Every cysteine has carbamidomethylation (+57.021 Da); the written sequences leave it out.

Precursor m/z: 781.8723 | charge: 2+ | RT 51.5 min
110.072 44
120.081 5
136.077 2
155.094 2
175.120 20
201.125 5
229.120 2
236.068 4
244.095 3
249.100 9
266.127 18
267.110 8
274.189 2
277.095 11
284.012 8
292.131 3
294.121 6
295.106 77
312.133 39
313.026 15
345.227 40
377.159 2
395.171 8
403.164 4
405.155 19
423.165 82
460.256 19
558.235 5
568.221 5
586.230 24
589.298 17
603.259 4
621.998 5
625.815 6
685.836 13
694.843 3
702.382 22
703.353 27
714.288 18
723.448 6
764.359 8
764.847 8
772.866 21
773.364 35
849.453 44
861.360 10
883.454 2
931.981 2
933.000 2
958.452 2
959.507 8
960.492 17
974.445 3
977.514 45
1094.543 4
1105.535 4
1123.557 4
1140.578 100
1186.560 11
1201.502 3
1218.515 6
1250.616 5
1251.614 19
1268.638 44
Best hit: [+42.0106]-DHQYQFLEDAVR
Assignment confidence: 99%
PTMs: acetylation on the N-terminus
Calculated mass: 1561.7161 Da
Error: +8.9 ppm
Bond coverage: 11 of 11
Measured neutral mass: 1561.730 Da
Stretches of unproven order: none
Fragment matches: imm(H) 110.072; imm(F) 120.081; imm(Y) 136.077; y1 175.120; internal HQ 266.127; a2 267.110; y2 274.189; b2-H2O 277.095; internal QY 292.131; b2 295.106; y3 345.227; a3 395.171; b3-H2O 405.155; b3 423.165; y4 460.256; a4 558.235; b4-H2O 568.221; b4 586.230; y5 589.298; y10-H2O 2+ 625.815; y11-NH3 2+ 694.843; y6 702.382; y11 2+ 703.353; b5 714.288; p-H2O 2+ 772.866; p-NH3 2+ 773.364; y7 849.453; b6 861.360; y8-H2O 959.507; y8-NH3 960.492; b7 974.445; y8 977.514; y9-NH3 1123.557; y9 1140.578; b9 1218.515; y10-H2O 1250.616; y10-NH3 1251.614; y10 1268.638

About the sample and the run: Biological source: Homo sapiens. Digestion of the proteins employed trypsin. These are HCD spectra.